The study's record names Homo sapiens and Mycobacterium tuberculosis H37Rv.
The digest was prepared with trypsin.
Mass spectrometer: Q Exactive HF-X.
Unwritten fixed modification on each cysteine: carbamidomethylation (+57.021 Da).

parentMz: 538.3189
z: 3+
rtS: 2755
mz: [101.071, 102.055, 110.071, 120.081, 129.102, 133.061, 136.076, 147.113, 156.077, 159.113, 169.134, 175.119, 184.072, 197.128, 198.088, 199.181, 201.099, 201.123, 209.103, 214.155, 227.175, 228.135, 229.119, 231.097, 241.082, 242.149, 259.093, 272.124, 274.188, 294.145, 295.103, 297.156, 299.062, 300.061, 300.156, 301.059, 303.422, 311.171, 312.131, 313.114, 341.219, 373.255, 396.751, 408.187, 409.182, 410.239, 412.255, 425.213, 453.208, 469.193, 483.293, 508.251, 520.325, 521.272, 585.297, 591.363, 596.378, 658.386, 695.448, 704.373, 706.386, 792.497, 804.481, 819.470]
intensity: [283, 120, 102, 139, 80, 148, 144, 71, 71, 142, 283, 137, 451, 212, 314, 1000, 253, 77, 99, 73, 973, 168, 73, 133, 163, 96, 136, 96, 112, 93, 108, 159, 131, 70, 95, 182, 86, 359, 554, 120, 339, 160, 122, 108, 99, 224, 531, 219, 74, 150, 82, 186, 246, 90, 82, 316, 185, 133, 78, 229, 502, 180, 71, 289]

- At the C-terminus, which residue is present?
  Lysine, symbol K.

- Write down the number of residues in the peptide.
  The peptide is 16 residues long.

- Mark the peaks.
  147.113	y1 +K
412.255	y4 +PPA
483.293	y5 +A
242.149	y5^2
596.378	y6 +L
695.448	y7 +V
792.497	y8 +P
396.751	y8^2
209.103	b2 +AH
409.182	b4 +AE
508.251	b5 +V
311.171	b6^2 +I
129.102	y1-18
201.123	y2-17
704.373	b7-18
102.055	imm E
110.071	imm H

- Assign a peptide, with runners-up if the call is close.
  - AHAEVITVPVLAPPAK - very strong
Probable co-eluting peptide: EELDAFVVR, 2+, precursor 539.28. Ions: y1 175.119, b2 259.093, y2 274.188, y3 373.255, y4 520.325, y5 591.363, y6 706.386, y7 819.470